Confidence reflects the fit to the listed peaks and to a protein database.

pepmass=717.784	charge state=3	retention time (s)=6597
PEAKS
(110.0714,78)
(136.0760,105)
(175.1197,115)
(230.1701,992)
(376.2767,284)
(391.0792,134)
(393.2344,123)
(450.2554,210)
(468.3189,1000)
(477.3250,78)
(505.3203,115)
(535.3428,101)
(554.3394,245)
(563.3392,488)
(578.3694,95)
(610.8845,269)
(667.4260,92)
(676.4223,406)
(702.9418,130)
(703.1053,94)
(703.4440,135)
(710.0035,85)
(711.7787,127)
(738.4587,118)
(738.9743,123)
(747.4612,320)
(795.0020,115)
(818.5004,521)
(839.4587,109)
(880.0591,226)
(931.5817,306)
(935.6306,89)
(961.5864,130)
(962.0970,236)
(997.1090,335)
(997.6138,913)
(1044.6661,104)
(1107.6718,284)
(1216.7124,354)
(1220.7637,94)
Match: [+229.1629]-YGLLAAILGDK[+229.1629]TTK[+229.1629] (0.99)
Elemental formula: C91[13C]12H174N19[15N]3O26
Bonds covered: 12 of 13
Source protein: NADH dehydrogenase [ubiquinone] 1 alpha subcomplex subunit 10, mitochondrial (Ndufa10, Q99LC3)
Residues the ladder does not order: G9-D10
Ions assigned: y1 +K[+229.1629] 376.2767, y2 +T 477.3250, y3 +T 578.3694, y4 +K[+229.1629] 935.6306, y4 2+ 468.3189, y6 +GD 1107.6718, y6 2+ 554.3394, y7 +L 1220.7637, y7 2+ 610.8845, y8 2+ +I 667.4260, y9 2+ +A 702.9418, y10 2+ +A 738.4587, y11 2+ +L 795.0020, y13 2+ +GL 880.0591, b1 +[+229.1629]-Y 393.2344, b2 +G 450.2554, b3 +L 563.3392, b4 +L 676.4223, b5 +A 747.4612, b6 +A 818.5004, b7 +I 931.5817, b8 +L 1044.6661, b10 +GD 1216.7124, a3 535.3428, precursor-H2O 3+ 711.7787, immonium Y 136.0760, tag ion 230.1701, y9 2+ M+1 703.4440

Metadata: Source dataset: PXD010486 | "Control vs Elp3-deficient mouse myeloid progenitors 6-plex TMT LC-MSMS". Taxonomy: Mus musculus. The study asks how loss of the tRNA-modifying Elongator subunit Elp3 changes the proteome of mouse bone marrow myeloid progenitors. Three pooled control (Elp3fl/fl) and three Elp3-deficient (Elp3fl/fl vav-iCre) samples were labelled with TMT 6-plex, combined and analysed together. The proteins underwent trypsin digestion. The data come from Q Exactive.